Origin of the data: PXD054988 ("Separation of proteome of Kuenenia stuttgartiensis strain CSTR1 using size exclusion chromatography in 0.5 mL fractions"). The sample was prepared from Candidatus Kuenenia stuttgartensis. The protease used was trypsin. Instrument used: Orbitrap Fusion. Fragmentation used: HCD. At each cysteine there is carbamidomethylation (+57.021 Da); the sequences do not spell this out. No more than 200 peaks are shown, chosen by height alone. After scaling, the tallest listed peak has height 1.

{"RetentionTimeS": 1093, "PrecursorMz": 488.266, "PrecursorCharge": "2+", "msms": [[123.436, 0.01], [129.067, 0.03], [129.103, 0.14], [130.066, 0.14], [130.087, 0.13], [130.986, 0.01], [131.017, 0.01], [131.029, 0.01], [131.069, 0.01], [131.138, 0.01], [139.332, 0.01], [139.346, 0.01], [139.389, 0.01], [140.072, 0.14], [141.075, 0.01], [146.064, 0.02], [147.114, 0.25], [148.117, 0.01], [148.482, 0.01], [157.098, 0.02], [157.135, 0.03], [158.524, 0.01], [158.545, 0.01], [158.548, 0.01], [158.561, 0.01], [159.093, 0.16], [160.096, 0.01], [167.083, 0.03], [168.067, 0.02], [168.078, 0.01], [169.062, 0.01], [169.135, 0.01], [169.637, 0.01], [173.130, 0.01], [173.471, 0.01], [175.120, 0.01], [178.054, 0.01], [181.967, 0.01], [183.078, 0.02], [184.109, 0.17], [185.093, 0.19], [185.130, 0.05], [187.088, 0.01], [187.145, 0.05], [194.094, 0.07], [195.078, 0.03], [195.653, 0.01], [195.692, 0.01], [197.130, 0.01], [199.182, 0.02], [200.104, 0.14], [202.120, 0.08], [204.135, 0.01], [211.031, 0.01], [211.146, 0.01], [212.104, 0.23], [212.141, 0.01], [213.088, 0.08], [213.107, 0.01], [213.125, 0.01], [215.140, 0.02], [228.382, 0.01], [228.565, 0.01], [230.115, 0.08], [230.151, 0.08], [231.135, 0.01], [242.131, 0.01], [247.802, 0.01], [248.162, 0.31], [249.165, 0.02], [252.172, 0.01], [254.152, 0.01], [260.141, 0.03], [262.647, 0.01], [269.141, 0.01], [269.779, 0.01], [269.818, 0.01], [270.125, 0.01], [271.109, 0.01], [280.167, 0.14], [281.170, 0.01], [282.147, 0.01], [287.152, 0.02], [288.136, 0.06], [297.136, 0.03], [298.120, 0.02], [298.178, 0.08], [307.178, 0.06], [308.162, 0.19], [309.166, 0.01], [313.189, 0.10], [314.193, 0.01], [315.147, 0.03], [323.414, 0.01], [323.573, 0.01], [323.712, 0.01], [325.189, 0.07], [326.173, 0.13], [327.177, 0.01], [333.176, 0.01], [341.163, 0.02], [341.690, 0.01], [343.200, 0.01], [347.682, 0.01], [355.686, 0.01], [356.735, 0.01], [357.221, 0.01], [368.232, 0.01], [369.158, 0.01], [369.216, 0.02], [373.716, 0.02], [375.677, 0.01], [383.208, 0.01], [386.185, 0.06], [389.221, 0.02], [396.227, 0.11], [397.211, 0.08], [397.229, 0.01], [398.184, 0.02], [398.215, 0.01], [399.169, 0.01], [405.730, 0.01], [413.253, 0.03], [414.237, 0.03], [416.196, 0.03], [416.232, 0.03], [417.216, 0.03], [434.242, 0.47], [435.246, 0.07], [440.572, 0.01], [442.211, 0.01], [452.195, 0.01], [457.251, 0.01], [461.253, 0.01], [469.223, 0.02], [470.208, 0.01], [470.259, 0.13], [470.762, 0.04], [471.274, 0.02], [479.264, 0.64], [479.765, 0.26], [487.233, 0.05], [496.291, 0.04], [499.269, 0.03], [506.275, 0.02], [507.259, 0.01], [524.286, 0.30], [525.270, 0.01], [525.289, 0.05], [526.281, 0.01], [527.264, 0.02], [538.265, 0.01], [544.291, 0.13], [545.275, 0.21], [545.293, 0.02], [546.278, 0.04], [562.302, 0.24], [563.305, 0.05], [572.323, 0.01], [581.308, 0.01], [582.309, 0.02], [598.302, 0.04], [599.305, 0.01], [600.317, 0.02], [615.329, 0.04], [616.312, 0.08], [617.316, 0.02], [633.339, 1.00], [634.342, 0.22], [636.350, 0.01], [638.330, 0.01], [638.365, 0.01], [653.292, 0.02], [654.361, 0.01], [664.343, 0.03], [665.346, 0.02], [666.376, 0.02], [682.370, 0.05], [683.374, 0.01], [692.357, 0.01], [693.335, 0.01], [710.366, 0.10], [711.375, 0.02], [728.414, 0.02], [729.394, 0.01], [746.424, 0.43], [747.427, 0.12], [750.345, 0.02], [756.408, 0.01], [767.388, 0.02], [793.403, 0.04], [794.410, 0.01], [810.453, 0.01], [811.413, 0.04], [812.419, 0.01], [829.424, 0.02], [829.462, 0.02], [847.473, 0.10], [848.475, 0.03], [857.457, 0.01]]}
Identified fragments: y1-H2O 129.103 | y1-NH3 130.087 | y1 147.114 | y1 iso1 148.117 | internal IA-CO 157.135 | imm(W) 159.093 | imm(W) iso1 160.096 | internal IA 185.130 | internal TI-CO 187.145 | internal TI-H2O 197.130 | internal AQ 200.104 | a2 202.120 | b2-H2O 212.104 | b2-NH3 213.088 | b2-H2O iso1 213.107 | internal TI 215.140 | b2 230.115 | y2-H2O 230.151 | y2-NH3 231.135 | y2 248.162 | y2 iso1 249.165 | internal WT-CO 260.141 | internal WT-H2O 270.125 | internal QW-CO 287.152 | internal WT 288.136 | internal IAQ 313.189 | internal IAQ iso1 314.193 | internal QW 315.147 | b3-H2O 325.189 | b3-NH3 326.173 | b3-NH3 iso1 327.177 | b3 343.200 | y6++ 373.716 | internal AQW 386.185 | b4-H2O 396.227 | b4-NH3 397.211 | b4-H2O iso1 397.229 | internal QWT-H2O 398.184 | b4-NH3 iso1 398.215 | b4 414.237 | internal QWT 416.196 | y3-H2O 416.232 | y3-NH3 417.216 | y3 434.242 | y3 iso1 435.246 | precursor-H2O++ 479.264 | precursor-H2O++ iso1 479.765 | internal AQWT 487.233 | internal IAQW 499.269 | b5-H2O 524.286 | b5-NH3 525.270 | b5-H2O iso1 525.289 | y4-H2O 544.291 | y4-NH3 545.275 | y4-H2O iso1 545.293 | y4-NH3 iso1 546.278 | y4 562.302 | y4 iso1 563.305 | y5-H2O 615.329 | y5-NH3 616.312 | y5-NH3 iso1 617.316 | y5 633.339 | y5 iso1 634.342 | b6-H2O 710.366 | b6-H2O iso1 711.375 | y6-H2O 728.414 | y6-NH3 729.394 | y6 746.424 | y6 iso1 747.427 | b7-H2O 811.413 | b7-H2O iso1 812.419 | b7 829.424 | y7-H2O 829.462 | y7 847.473 | y7 iso1 848.475
Matches:
  QTIAQWTK, confident
Modifications: none
Theoretical neutral mass: 974.5185 Da
Share of listed intensity explained: 73%
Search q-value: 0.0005
Source protein: LL-diaminopimelate aminotransferase (dapC, Q1Q3U7)
Organism: Kuenenia stuttgartiensis
Precursor neutral mass: 974.517 Da
Order not fixed by the main ion series: none